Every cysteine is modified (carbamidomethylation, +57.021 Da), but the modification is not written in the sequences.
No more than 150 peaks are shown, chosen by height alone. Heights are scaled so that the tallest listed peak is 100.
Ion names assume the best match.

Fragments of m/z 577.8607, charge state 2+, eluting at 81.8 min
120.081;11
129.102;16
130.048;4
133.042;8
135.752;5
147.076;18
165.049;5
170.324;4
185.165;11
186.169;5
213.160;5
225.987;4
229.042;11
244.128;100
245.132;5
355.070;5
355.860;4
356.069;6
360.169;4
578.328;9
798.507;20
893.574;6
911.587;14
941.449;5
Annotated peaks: [(130.048, "y1-NH3"), (147.076, "y1"), (185.165, "internal-LV-CO"), (213.160, "internal-LV"), (244.128, "y2"), (245.132, "y2 isotope"), (798.507, "b8"), (893.574, "b9-H2O"), (911.587, "b9")]
Peptide: KSLVTVLGIPQ - probable, 90%
Formula: C53H95N13O15 | Precursor error: -0.2 ppm | Share of listed intensity explained: 64% | Bond coverage: 3 of 10 | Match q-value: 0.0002 | Protein match: Cell adhesion molecule 3 (CADM3, Q8N126) | Residues: 121-131 | Stretches of unproven order: K1-G8

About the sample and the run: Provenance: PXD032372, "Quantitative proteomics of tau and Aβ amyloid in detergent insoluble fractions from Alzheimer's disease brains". Organism: Homo sapiens. Sample conditions: material: frontal cortex; clinical group: Alzheimer's disease. Proteins were digested with Lys-N. Fragmentation by HCD; spectra measured on Orbitrap Eclipse.